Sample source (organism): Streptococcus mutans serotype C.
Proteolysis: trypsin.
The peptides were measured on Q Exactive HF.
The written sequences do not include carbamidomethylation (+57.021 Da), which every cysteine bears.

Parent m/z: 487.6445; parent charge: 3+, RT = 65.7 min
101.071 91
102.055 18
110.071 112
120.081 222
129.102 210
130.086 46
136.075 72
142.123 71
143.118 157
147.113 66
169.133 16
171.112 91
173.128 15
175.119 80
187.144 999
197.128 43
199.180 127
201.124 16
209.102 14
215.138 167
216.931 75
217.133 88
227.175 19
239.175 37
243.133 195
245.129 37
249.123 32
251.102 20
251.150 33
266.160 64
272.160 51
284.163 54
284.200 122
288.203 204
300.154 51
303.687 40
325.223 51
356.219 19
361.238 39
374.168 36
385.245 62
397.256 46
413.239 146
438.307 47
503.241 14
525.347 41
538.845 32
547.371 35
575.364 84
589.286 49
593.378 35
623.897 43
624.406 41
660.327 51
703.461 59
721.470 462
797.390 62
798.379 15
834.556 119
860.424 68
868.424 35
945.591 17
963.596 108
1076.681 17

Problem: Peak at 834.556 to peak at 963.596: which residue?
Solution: gap=129.040; residue=glutamate (E); residue mass=129.043

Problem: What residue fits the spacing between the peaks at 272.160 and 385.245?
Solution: gap=113.085; residue=leucine or isoleucine (L/I); residue mass=113.084

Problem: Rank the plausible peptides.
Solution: TIGLIEIPVKLHK
Estimated probability: 99%

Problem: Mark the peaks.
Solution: 147.113 [y1], 397.256 [y3], 525.347 [y4], 721.470 [y6], 361.238 [y6++], 834.556 [y7], 963.596 [y8], 1076.681 [y9], 538.845 [y9++], 623.897 [y11++], 215.138 [b2], 272.160 [b3], 385.245 [b4], 129.102 [y1-H2O], 130.086 [y1-NH3], 266.160 [y2-H2O], 945.591 [y8-H2O], 197.128 [b2-H2O], 187.144 [a2], 143.118 [internal IG-CO], 171.112 [internal IG], 199.180 [internal LI-CO], 227.175 [internal LI], 243.133 [internal IE], 251.150 [internal LH], 325.223 [internal PVK], 356.219 [internal LIE], 413.239 [internal GLIE], 438.307 [internal IPVK], 575.364 [internal PVKLH], 102.055 [imm E], 110.071 [imm H]